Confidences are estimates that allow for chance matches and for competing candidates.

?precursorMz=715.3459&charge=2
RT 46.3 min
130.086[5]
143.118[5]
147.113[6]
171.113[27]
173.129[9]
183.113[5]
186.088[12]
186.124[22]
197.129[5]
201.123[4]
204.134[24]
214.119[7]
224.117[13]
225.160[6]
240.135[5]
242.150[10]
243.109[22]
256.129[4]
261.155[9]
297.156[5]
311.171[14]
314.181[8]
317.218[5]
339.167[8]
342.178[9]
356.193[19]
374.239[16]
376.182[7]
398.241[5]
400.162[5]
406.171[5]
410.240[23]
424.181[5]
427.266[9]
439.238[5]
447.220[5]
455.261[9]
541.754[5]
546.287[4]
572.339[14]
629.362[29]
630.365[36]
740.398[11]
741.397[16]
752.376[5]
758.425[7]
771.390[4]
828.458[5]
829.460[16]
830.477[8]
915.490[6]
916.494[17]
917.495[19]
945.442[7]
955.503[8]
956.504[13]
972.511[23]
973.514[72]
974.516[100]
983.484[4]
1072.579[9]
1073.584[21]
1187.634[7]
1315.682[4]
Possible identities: {"TVFHDFHVAN(+0.98)GGK": "fairly high, 90%"}
Elemental formula: C65H92N18O19; Theoretical neutral mass: 1428.6786 Da; Precursor error: -1.0 ppm; Intensity explained: 15%; Bonds covered: 10 of 12; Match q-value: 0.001; Source protein: Aminomethyltransferase (KK1_004552, A0A151STU4); Position in protein: 38-50; Precursor neutral mass: 1428.677 Da
Annotated peaks: 147.113: y1, 204.134: y2, 261.155: y3, 376.182: y4, 447.220: y5, 546.287: y6, 342.178: y7^2+, 945.442: y9, 541.754: y10^2+, 201.123: b2, 130.086: y1-NH3, 186.124: y2-H2O, 183.113: b2-H2O, 173.129: a2

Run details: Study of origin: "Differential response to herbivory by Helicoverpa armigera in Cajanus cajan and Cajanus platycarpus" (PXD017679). The analysed material came from Cajanus cajan. The sample: material: leaf. Proteins were proteolysed with trypsin. Spectrometer: Q Exactive HF.